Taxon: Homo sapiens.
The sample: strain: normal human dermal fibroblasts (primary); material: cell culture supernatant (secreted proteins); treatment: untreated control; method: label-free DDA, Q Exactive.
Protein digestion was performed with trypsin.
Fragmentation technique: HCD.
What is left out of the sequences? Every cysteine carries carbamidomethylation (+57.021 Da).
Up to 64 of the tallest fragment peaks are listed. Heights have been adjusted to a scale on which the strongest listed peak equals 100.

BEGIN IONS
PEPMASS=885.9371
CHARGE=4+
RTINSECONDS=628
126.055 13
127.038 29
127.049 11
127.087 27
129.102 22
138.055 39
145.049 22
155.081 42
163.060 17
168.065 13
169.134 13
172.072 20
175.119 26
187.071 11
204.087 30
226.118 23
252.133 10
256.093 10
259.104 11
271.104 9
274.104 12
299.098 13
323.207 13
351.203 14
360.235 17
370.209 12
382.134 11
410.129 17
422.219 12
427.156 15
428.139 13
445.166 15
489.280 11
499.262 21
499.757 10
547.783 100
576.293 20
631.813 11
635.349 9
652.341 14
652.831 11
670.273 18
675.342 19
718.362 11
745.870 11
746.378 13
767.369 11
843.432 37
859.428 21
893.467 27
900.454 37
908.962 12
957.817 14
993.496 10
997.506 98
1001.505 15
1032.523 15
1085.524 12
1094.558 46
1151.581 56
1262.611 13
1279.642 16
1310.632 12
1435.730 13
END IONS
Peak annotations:
175.12	y1 +R
360.24	y3 +GK
489.28	y4 +E
675.34	y6 +GE
746.38	y7 +A
843.43	y8 +P
422.22	y8++
900.45	y9 +G
997.51	y10 +P
1094.56	y11 +P
547.78	y11++
1151.58	y12 +G
576.29	y12++
1279.64	y13 +Q
1435.73	y15 +GV
718.36	y15++
893.47	y19++
1032.52	y34+++
172.07	b2 +GN
259.10	b3 +S
445.17	b5 +GE
670.27	b8 +PGA
1262.61	y13-NH3
631.81	y13-NH3++
299.10	b4-NH3
427.16	b5-H2O
428.14	b5-NH3
127.09	int PG-CO
155.08	int PG
187.07	int GE
226.12	int PGA
252.13	int PGP
256.09	int SGE-H2O
274.10	int SGE
351.20	int PGPV
370.21	int PGSK
Proposed peptides:
  GNSGEPGAPGSKGDTGAKGEPGPVGVQGPPGPAGEEGKR with an M+1 precursor (confidence 0.90)
Elemental formula: C147H235N47O55
Calculated monoisotopic mass: 3538.7037 Da
Bonds covered: 17 of 38
Protein's organism: Homo sapiens